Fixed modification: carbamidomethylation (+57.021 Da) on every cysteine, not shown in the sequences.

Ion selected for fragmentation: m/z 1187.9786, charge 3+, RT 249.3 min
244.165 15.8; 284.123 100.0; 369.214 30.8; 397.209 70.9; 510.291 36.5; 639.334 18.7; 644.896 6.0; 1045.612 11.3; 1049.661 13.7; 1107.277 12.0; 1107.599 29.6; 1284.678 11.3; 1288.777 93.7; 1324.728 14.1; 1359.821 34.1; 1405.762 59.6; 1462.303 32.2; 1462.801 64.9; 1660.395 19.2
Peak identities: 244.165 = y2, 284.123 = internal PAD, 397.209 = internal IPAD, 510.291 = internal PADII, 639.334 = b6, 644.896 = y12++, 1049.661 = y9, 1107.277 = y30+++, 1288.777 = y12, 1359.821 = y13, 1405.762 = y25++, 1462.303 = y26++, 1462.801 = y26++ 13C, 1660.395 = y30++
Suggested sequence: EIPADIIYEDDQILAFKDIAPAAPVHFLVIPK (60%); else anything else (40%)

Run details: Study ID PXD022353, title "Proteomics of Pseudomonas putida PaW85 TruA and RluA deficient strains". The sample derives from Pseudomonas putida KT2440. The sample: strain: PaW85 (KT2440 isogenic); material: whole cells; genotype: rluA deletion; medium: M9 glucose + casamino acids; time: mid-log phase. Digestion was done with trypsin. The experiment used LTQ Orbitrap XL as its mass spectrometer.